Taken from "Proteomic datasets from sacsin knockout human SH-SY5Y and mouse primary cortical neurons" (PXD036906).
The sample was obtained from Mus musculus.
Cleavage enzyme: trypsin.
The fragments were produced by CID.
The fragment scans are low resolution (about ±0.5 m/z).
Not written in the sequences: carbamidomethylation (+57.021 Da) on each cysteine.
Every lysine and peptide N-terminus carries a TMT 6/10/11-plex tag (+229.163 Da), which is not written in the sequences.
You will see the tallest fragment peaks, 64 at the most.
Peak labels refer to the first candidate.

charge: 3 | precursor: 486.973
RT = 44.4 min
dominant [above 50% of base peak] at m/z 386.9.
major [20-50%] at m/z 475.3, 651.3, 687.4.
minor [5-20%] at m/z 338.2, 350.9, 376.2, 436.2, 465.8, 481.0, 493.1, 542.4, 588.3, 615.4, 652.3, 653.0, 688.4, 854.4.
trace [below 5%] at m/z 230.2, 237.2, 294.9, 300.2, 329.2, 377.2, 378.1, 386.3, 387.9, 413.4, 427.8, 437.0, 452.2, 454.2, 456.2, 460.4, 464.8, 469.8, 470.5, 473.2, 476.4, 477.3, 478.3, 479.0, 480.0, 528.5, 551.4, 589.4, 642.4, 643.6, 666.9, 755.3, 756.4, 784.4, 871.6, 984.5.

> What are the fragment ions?
386.9 (b5^2), 687.4 (y4), 475.3 (y2), 481.0 (precursor-H2O^3), 376.2 (y1), 588.3 (y3), 436.2 (b6^2 or y6-H2O^2), 688.4 (y4+i), 854.4 (b6-NH3), 755.3 (b5-NH3), 476.4 (y2+i), 473.2 (b2), 377.2 (y1+i), 456.2 (b2-NH3), 589.4 (y3+i), 237.2 (b2^2), 756.4 (b5-NH3+i), 984.5 (b7)

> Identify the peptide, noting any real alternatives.
SRPSDVIVK
Posterior probability: 0.99
Alternative assignments: nothing close